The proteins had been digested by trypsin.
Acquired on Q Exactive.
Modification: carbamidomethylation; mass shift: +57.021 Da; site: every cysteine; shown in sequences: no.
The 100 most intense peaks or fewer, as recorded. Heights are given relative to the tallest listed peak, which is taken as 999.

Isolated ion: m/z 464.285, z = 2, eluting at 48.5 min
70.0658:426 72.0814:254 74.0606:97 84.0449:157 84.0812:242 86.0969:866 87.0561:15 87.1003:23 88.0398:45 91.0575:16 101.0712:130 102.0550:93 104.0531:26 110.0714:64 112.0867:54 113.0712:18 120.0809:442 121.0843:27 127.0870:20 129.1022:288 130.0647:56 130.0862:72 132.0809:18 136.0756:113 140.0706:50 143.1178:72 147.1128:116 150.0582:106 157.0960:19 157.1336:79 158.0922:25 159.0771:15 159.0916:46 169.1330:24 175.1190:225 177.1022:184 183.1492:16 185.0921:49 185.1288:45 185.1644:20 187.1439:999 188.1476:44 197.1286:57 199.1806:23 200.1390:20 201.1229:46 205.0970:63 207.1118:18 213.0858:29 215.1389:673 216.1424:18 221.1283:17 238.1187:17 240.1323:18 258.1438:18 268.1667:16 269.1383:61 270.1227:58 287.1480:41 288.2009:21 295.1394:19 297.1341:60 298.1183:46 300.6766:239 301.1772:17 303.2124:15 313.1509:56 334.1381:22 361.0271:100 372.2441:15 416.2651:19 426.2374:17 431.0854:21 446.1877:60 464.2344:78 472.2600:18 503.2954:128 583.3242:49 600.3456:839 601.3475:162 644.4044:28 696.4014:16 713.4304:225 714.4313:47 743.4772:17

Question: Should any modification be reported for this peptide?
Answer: None.

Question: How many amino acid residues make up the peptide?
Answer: 8 amino acid residues.

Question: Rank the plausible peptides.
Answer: TLLPSQLR
Conf.: very high
Competing matches: none found

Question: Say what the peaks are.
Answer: 70.0658 is imm(P), 74.0606 is a1, 84.0449 is imm(Q-NH3), 86.0969 is imm(L/I), 87.1003 is imm(L/I) M+1, 101.0712 is imm(Q), 112.0867 is imm(R-NH3), 157.0960 is int. PS-CO, 158.0922 is y1-NH3, 175.1190 is y1, 185.0921 is int. PS, 187.1439 is a2, 188.1476 is a2 M+1, 197.1286 is b2-H2O, 215.1389 is b2, 216.1424 is b2 M+1, 288.2009 is y2, 295.1394 is int. PSQ-H2O, 300.6766 is y5++, 301.1772 is y5++ M+1, 313.1509 is int. PSQ, 416.2651 is y3, 426.2374 is int. LPSQ, 503.2954 is y4, 583.3242 is y5-NH3, 600.3456 is y5, 601.3475 is y5 M+1, 696.4014 is y6-NH3, 713.4304 is y6, 714.4313 is y6 M+1

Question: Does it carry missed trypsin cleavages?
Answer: Count: 0.

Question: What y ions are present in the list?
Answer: y1, y2, y3, y4, y5 and y6.